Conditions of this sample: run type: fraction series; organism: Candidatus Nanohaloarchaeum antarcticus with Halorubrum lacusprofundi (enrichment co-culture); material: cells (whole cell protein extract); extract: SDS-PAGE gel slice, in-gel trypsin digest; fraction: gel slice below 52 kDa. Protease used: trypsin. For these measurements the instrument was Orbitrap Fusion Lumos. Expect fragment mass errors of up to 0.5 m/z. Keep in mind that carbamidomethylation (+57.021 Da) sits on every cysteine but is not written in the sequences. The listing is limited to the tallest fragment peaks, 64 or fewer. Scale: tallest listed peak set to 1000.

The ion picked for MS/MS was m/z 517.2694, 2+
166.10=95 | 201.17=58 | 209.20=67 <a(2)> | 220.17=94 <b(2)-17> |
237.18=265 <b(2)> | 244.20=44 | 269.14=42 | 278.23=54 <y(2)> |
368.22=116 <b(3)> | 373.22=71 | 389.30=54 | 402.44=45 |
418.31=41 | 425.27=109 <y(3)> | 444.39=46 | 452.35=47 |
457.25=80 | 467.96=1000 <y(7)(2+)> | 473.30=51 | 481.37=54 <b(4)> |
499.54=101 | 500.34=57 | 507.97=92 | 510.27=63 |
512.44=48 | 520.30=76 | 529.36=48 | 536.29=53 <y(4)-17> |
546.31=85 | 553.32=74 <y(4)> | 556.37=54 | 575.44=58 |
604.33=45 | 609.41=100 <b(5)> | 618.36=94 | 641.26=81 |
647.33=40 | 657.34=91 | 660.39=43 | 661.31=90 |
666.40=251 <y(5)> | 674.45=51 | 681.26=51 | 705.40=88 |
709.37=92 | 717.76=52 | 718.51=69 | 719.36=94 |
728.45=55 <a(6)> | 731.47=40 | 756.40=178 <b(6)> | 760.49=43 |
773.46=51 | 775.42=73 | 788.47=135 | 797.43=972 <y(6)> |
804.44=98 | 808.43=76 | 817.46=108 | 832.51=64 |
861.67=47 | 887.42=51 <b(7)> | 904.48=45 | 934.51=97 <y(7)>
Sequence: VHMLQFMK
Assignment confidence: 99%
Modifications: none
Matched intensity: 54%
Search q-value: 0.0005